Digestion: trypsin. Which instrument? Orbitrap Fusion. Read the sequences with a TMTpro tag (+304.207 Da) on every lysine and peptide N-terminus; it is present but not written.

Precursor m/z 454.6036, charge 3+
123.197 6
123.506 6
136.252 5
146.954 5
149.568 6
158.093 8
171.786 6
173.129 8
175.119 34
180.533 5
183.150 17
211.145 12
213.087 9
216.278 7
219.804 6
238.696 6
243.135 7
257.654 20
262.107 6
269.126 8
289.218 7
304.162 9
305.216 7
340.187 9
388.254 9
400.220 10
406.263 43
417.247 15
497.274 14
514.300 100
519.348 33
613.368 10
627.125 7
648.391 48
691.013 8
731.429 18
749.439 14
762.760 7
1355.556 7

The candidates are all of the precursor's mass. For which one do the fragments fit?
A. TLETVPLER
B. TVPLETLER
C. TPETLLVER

A. Counting the matched b and y ions gives 10 for A, 4 for B and 3 for C.

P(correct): 99%
Assigned peaks:
m/z 175.119: y1
m/z 304.162: y2
m/z 417.247: y3
m/z 514.300: y4
m/z 257.654: y4^2
m/z 613.368: y5
m/z 406.263: b1
m/z 519.348: b2
m/z 648.391: b3
m/z 749.439: b4
m/z 158.093: y1-17
m/z 400.220: y3-17
m/z 497.274: y4-17
m/z 731.429: b4-18
m/z 183.150: internal PL-28
m/z 211.145: internal PL
m/z 243.135: internal LE
m/z 340.187: internal PLE
m/z 305.216: cleaved tag